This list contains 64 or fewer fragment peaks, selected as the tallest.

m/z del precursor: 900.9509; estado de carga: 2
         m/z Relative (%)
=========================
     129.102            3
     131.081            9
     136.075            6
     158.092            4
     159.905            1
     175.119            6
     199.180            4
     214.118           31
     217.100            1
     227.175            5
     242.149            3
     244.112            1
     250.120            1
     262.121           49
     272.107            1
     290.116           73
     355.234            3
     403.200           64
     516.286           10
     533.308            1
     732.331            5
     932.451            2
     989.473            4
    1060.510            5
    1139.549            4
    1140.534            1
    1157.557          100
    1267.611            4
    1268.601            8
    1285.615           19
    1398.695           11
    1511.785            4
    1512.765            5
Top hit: [Carbamidomethyl]-TMLLQPAGSLGSYSYR (0.65); TM[Carbamidomethyl]LLQPAGSLGSYSYR (0.10); something else (0.25)
Same sequence; the site is what is uncertain.
Measured neutral mass: 1799.887 Da
Assignments (top candidate): 131.081: a1, 136.075: imm(Y), 158.092: y1-NH3, 175.119: y1, 199.180: internal LL-CO, 227.175: internal LL, 242.149: internal LQ, 262.121: a2, 272.107: b2-H2O, 290.116: b2, 355.234: internal LLQ, 403.200: b3, 516.286: b4, 732.331: y6, 932.451: y8, 989.473: y9, 1060.510: y10, 1139.549: y11-H2O, 1140.534: y11-NH3, 1157.557: y11, 1267.611: y12-H2O, 1268.601: y12-NH3, 1285.615: y12, 1398.695: y13, 1511.785: y14

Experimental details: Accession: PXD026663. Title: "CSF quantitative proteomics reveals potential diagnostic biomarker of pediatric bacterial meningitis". Organism: Homo sapiens. The peptides come from proteins digested with trypsin. The mass spectrometer was Q Exactive. Charge deconvolution was applied to those fragments whose charge was readable.